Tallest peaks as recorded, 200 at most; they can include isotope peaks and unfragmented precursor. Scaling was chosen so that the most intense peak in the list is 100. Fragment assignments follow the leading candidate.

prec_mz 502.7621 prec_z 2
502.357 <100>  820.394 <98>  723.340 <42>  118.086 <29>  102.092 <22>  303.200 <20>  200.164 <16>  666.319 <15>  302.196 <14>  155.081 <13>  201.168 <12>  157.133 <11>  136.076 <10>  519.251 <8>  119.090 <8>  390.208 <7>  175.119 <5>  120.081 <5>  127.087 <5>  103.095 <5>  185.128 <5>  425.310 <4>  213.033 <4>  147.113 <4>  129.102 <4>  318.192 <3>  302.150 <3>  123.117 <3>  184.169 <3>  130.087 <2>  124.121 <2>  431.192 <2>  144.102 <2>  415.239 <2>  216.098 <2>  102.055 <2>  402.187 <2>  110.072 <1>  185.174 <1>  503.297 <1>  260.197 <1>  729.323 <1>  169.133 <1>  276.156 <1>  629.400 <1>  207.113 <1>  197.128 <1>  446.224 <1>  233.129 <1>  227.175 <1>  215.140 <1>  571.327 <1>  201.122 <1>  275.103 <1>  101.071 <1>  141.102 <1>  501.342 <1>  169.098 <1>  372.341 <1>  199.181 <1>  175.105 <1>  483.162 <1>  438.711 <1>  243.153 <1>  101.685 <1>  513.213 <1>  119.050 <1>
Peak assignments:
175.119: y1 +R
390.208: y3 +SQ
519.251: y4 +E
666.319: y5 +F
723.340: y6 +G
820.394: y7 +P
185.128: b2 +LA
402.187: y7-17^2
157.133: a2
127.087: internal PG-28
141.102: internal AP-28
155.081: internal PG
169.098: internal AP
216.098: internal SQ
302.150: internal PGF
431.192: internal PGFE
101.071: Imm-Q
102.055: Imm-E
120.081: Imm-F
Hits:
1. LAPGFESQR - confident
PTMs: none | Molecular formula: C44H69N13O14 | Calculated mass: 1003.5087 Da | Precursor mass error: +0.9 ppm | Cleavages seen: 6 of 8 | Observed mass: 1003.510 Da

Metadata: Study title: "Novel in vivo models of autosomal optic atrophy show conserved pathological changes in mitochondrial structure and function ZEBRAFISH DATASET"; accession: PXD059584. The sample was obtained from Danio rerio. Sample details: material: larval heads. Digestion of the proteins employed trypsin. Recorded on Q Exactive. Fragments with a clear isotope pattern were recalculated as singly charged ions.